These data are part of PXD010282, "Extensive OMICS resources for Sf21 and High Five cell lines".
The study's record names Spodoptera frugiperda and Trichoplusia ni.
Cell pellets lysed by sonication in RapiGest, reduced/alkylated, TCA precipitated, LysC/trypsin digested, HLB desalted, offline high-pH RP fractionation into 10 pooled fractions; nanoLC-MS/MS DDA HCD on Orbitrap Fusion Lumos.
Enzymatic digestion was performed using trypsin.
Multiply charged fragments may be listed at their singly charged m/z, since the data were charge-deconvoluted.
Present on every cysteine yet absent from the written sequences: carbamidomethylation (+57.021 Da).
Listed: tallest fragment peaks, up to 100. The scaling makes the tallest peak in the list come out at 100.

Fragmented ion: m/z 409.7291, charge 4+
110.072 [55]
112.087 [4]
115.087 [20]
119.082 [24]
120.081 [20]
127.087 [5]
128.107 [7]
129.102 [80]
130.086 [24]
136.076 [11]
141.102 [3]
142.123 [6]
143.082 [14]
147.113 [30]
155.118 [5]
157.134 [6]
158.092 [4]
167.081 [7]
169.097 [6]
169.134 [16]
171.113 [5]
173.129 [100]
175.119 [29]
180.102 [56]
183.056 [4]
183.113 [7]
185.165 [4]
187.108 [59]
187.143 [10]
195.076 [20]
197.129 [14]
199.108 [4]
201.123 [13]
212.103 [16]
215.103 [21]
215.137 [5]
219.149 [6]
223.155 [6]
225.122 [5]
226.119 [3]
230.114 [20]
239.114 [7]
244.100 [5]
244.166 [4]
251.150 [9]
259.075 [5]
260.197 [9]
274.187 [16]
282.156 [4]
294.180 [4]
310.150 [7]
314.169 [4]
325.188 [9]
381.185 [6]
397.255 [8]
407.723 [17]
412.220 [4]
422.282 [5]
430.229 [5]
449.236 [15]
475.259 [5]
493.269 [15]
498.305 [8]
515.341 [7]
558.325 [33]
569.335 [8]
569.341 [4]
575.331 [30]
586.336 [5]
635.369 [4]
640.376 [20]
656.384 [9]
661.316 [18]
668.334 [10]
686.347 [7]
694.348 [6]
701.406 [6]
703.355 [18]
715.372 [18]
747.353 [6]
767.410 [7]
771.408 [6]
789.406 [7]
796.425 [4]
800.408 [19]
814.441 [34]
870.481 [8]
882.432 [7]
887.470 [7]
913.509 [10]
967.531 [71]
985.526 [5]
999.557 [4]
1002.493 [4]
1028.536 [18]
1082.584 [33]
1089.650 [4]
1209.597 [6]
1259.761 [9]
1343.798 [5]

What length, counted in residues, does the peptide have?
Its length is 15 residues.

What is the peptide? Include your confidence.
{"TQM[+15.9949]AVRPPVAATHIK": "secure"}

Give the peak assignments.
110.072 -> imm. H, 112.087 -> imm. R-NH3, 129.102 -> y1-H2O+, 130.086 -> y1-NH3+, 147.113 -> y1+, 212.103 -> b2-H2O+, 230.114 -> b2+, 260.197 -> y2+, 397.255 -> y3+, 449.236 -> b8++, 498.305 -> y4+, 569.341 -> y5+, 640.376 -> y6+, 703.355 -> b6+, 800.408 -> b7+, 1089.650 -> y10+, 1259.761 -> y12+